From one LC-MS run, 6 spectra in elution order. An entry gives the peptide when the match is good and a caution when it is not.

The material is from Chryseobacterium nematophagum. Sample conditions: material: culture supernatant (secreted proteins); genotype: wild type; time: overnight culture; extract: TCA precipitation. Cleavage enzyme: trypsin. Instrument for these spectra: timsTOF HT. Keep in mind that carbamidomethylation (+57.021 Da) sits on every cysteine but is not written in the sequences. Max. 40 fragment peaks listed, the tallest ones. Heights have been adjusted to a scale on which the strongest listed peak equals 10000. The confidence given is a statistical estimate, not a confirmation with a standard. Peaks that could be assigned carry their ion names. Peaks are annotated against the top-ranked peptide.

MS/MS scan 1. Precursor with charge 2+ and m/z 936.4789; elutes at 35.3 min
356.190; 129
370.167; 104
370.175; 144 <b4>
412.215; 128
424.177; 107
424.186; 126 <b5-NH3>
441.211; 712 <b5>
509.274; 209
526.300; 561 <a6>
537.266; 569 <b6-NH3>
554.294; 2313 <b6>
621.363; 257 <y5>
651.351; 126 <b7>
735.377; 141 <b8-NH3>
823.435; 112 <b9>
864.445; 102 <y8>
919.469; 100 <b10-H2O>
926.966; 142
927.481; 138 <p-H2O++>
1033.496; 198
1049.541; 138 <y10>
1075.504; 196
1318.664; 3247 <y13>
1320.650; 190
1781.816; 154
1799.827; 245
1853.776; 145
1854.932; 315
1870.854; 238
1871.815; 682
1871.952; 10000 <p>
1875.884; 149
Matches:
#1 PTGNAIPTANAGADYTIPK: probable, 90%
PTMs: none | Theoretical neutral mass: 1870.9425 Da | Mass error: +0.4 ppm | Intensity explained: 85% | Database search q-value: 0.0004 | Specificity: one end was not made by the enzyme | Order taken from the database: P1-N4, T8-A9, N10-A11, G12-D14, Y15-K19

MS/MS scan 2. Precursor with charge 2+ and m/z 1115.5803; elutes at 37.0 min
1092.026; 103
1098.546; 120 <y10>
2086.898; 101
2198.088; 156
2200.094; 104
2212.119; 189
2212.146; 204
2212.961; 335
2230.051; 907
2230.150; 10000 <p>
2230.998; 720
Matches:
#1 FKLGN[+0.9840]NLKSESIDIHDVSGR: unlikely, 25%
#2 FKLGNN[+0.9840]LKSESIDIHDVSGR: unlikely, 25%
#3 FKLGNNLKSESIDIHDVSGR with an M+1 precursor: unlikely, 10%

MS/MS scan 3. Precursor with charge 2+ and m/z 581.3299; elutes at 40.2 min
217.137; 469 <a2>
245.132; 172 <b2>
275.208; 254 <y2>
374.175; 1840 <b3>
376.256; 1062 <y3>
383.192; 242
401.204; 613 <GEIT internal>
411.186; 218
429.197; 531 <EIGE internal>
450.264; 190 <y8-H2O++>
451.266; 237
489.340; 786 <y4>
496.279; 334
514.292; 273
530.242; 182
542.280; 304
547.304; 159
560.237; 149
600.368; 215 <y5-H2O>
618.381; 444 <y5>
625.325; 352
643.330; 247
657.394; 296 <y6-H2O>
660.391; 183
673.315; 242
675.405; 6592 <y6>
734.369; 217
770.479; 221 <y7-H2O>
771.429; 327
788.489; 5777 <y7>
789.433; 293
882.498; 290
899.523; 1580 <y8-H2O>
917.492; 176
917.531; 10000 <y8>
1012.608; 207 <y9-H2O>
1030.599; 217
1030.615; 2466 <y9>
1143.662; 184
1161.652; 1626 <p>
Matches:
#1 MIEIGEITKK: confident, 99%
PTMs: none | Theoretical neutral mass: 1160.6475 Da | Mass error: -1.9 ppm | Intensity explained: 88% | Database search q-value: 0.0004 | Specificity: one end was not made by the enzyme | Order taken from the database: none

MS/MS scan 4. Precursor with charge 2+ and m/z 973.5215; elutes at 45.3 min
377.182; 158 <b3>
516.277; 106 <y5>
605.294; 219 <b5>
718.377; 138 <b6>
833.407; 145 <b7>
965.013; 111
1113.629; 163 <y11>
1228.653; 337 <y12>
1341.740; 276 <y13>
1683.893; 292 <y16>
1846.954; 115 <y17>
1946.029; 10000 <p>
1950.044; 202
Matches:
#1 VYNLDIN[+0.9840]GLKN[+0.9840]ALSNAPK: probable, 85%
#2 VYNLDIN[+0.9840]GLKNALSN[+0.9840]APK: unlikely, 5%
PTMs: deamidation on N7 and deamidation on N11 | Theoretical neutral mass: 1945.0157 Da | Mass error: +6.6 ppm | Intensity explained: 97% | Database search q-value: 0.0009 | Order taken from the database: L4-D5, G8-L13, S14-K18

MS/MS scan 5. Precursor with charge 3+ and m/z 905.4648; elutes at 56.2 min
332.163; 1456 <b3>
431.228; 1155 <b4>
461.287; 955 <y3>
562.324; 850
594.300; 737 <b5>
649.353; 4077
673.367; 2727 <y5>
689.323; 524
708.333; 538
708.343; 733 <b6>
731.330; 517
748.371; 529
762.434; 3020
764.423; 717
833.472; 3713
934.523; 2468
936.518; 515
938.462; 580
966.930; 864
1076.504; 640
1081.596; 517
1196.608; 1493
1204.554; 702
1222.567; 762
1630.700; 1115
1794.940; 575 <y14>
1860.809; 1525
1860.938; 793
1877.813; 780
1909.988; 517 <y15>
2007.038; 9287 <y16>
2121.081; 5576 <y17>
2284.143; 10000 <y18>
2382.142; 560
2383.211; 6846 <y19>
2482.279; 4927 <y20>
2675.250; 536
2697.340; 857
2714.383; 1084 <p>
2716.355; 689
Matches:
#1 TMVVYNPDITNYIVRFDPN[+0.9840]WKK: probable, 90%
PTMs: deamidation on N19 | Theoretical neutral mass: 2713.3574 Da | Mass error: +5.6 ppm | Intensity explained: 61% | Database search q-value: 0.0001 | Order taken from the database: T1-M2, I9-D17, P18-N19, W20-K22

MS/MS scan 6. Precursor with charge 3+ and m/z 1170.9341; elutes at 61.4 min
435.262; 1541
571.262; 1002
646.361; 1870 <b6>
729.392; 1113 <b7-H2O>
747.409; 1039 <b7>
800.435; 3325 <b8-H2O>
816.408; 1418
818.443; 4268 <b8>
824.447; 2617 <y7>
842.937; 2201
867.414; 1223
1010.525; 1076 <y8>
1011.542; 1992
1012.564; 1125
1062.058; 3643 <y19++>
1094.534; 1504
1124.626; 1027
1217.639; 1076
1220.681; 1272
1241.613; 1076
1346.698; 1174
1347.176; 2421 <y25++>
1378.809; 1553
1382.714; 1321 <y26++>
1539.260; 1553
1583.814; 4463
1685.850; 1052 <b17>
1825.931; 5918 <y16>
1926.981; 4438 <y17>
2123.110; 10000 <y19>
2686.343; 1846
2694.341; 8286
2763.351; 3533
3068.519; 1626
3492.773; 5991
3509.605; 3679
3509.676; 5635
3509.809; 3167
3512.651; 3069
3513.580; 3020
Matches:
#1 NITLGFTAPTEAGN[+0.9840]PVTPTTSNTTLWLNYSSIK: possible, 45%
#2 NITLGFTAPTEAGNPVTPTTSNTTLWLNYSSIK with an M+1 precursor: possible, 40%
Species: Chryseobacterium nematophagum